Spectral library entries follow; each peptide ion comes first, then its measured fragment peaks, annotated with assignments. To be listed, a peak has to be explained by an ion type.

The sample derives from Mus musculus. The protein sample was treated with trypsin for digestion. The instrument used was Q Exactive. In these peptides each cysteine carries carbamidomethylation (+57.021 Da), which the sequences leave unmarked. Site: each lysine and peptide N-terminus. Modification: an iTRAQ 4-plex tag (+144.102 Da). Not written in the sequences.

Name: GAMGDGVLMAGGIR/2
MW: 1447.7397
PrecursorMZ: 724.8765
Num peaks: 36
104.053 32 immonium M
145.109 120 whole tag
158.093 74 y(1)-NH3
174.135 156 a(1)
175.119 334 y(1)
202.130 270 b(1)
245.173 280 a(2)
270.181 41 internal GVL
271.176 102 y(2)-NH3
273.168 589 b(2)
299.170 33 internal AGGI
345.225 75 y(3)
376.214 194 a(3)
385.219 86 y(4)-NH3
402.246 79 y(4)
404.209 213 b(3)
456.257 66 y(5)-NH3
461.230 108 b(4)
473.283 125 y(5)
576.257 371 b(5)
587.295 50 y(6)-NH3
604.323 159 y(6)
633.279 281 b(6)
700.383 32 y(7)-NH3
704.353 121 a(7)
715.872 49 p-H2O++
717.408 232 y(7)
732.347 315 b(7)
816.479 57 y(8)
845.432 213 b(8)
873.498 999 y(9)
976.477 48 b(9)
988.525 117 y(10)
1045.546 478 y(11)
1176.586 249 y(12)
1247.624 178 y(13)
Confidence: 99%

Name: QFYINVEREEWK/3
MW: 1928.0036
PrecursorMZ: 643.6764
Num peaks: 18
120.081 426 immonium F
136.076 608 immonium Y
145.109 481 whole tag
159.092 141 immonium W
273.168 343 b(1)
291.215 999 y(1)
420.235 125 b(2)
477.295 360 y(2)
583.299 247 b(3)
638.002 143 p-NH3+++
638.335 211 p-NH3+++ iso1
673.863 141 y(9)++
735.379 127 y(4)
755.394 248 y(10)++
810.428 152 b(5)
811.386 257 b(11)-NH3++
828.930 370 y(11)++
1233.635 186 y(8)
Confidence: 99%

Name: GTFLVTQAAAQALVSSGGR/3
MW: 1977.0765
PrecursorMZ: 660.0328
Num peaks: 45
101.071 102 immonium Q
120.081 36 immonium F
143.081 56 internal AA
145.109 35 whole tag
158.092 80 y(1)-NH3
172.108 69 internal QA-CO
175.119 154 y(1)
200.103 201 internal QA
212.103 128 internal TQ-H2O
230.113 228 internal TQ
271.140 130 internal QAA
272.135 62 y(3)-NH3
284.197 45 internal ALV
289.162 93 y(3)
301.150 71 internal TQA
303.178 39 b(2)
313.187 42 internal QAL
342.177 54 internal QAAA
359.167 51 y(4)-NH3
376.194 179 y(4)
422.252 75 a(3)
446.199 70 y(5)-NH3
450.247 369 b(3)
463.226 484 y(5)
535.336 185 a(4)
562.293 496 y(6)
563.332 999 b(4)
634.404 40 a(5)
662.400 842 b(5)
675.378 534 y(7)
745.438 252 b(6)-H2O
746.416 550 y(8)
763.447 152 b(6)
856.462 51 y(9)-H2O
857.448 148 y(9)-NH3
873.496 74 b(7)-H2O
874.475 372 y(9)
891.508 165 b(7)
928.485 35 y(10)-NH3
945.511 402 y(10)
962.544 179 b(8)
1016.548 243 y(11)
1033.581 95 b(9)
1087.585 159 y(12)
1104.618 54 b(10)
Confidence: 99%